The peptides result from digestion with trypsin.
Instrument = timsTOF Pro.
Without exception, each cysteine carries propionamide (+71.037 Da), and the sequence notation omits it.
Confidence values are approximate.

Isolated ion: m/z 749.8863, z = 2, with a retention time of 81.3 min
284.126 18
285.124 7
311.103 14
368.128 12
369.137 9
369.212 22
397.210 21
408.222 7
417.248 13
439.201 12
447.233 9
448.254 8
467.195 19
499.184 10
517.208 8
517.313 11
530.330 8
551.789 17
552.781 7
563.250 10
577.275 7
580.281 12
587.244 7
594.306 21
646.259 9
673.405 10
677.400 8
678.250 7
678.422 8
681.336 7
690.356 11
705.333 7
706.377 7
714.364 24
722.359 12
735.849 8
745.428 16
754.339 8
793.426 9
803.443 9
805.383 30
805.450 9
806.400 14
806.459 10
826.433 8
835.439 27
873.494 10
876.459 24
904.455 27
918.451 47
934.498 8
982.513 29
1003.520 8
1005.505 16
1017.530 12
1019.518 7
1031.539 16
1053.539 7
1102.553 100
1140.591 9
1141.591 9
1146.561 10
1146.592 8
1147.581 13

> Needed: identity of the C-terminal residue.
Arginine [R].

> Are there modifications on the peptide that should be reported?
No modification to report.

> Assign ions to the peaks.
b3 (284.126), a4 (369.212), b4 (397.210), y5 (517.313), y10^2+ (551.789), y13^2+ (714.364), y7 (745.428), b7 (754.339), y8 (876.459), y9 (1005.505), y10 (1102.553)

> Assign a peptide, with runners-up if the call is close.
1. APDLPEMLDLAGTR - secure

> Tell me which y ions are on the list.
y5, y7, y8, y9, y10 and y13.

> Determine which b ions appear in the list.
b3, b4 and b7.

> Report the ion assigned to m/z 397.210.
m/z 397.210 is identified as b4, representing the first 4 residues (APDL), charge 1+.

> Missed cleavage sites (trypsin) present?
No missed cleavages.